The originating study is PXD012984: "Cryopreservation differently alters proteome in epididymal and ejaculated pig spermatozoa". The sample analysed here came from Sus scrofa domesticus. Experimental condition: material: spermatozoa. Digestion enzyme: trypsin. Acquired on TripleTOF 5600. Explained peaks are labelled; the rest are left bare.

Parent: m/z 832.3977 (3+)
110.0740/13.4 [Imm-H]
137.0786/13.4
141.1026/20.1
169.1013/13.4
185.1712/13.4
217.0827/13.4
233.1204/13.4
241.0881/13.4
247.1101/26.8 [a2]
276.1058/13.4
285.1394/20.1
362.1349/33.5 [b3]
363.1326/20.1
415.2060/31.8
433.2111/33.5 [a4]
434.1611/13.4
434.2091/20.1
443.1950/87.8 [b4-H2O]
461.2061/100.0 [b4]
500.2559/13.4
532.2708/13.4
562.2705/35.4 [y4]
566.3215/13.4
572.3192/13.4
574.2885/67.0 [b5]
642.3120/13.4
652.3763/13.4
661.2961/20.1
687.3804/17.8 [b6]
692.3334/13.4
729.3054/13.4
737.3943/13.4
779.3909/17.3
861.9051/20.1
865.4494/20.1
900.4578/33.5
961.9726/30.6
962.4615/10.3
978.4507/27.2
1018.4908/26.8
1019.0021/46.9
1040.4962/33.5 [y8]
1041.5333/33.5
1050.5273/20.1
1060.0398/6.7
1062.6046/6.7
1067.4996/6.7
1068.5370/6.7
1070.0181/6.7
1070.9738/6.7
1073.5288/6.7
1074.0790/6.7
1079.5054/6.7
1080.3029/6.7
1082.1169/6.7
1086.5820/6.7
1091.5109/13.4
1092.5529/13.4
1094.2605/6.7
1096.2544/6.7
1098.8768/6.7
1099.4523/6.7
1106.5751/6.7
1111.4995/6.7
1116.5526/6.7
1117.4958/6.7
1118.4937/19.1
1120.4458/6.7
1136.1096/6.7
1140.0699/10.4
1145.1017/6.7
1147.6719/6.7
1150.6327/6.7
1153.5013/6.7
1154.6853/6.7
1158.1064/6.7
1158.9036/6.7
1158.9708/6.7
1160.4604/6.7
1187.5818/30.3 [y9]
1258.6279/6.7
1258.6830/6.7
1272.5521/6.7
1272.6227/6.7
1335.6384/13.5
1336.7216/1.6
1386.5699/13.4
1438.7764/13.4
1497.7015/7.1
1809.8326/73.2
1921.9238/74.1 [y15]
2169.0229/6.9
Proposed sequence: [Gln->pyro-Glu]-QYSVILSEEEFFHVLEHYDK (90%)
Modifications: cyclisation to pyroglutamate on the N-terminus; Formula: C117H163N25O36; Calculated monoisotopic mass: 2494.1693 Da; Error: +0.8 ppm; Intensity explained: 34%; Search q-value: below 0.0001